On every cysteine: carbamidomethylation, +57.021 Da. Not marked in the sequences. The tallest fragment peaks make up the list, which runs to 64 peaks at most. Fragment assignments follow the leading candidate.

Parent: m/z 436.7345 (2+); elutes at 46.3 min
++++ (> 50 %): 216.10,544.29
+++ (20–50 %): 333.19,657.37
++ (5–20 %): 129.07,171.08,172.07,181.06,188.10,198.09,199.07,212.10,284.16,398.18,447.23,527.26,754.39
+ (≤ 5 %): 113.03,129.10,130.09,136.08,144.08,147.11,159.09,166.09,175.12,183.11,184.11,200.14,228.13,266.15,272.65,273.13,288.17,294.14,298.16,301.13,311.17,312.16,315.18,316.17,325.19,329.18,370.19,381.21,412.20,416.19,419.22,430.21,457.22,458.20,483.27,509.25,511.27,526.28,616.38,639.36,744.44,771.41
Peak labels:
129.10: y1-H2O+
130.09: y1-NH3+
147.11: y1+
159.09: imm. W
184.11: int(PN-CO)
188.10: a2+
198.09: b2-H2O+
199.07: b2-NH3+
200.14: int(NI-CO)
212.10: int(PN)
216.10: b2+
228.13: int(NI)
272.65: y4++
273.13: int(NW-CO)
301.13: int(NW)
311.17: b3-H2O+
312.16: b3-NH3+
315.18: y2-H2O+
316.17: y2-NH3+
325.19: int(NIP)
329.18: b3+
333.19: y2+
398.18: int(PNW)
430.21: y3-NH3+
447.23: y3+
511.27: int(IPNW)
526.28: y4-H2O+
527.26: y4-NH3+
544.29: y4+
657.37: y5+
754.39: y6-NH3+
771.41: y6+
Match: TNIPNWK - near certain, 99%
Molecular formula: C40H61N11O11 | Calculated mass: 871.4552 Da | Mass error: -0.9 ppm | Backbone bonds with an ion: 6 of 6 | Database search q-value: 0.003 | From protein: ribose-phosphate diphosphokinase (A0A0F7SS34) | Position in protein: 191-197 | Organism: Phaffia rhodozyma | Observed mass: 871.454 Da | Order not shown by the fragments: none

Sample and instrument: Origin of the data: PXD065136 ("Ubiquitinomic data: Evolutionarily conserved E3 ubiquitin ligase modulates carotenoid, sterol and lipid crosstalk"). organism=Phaffia rhodozyma. For digestion, trypsin was used. The fragmentation method was HCD, and the measurements were made on Q Exactive HF-X.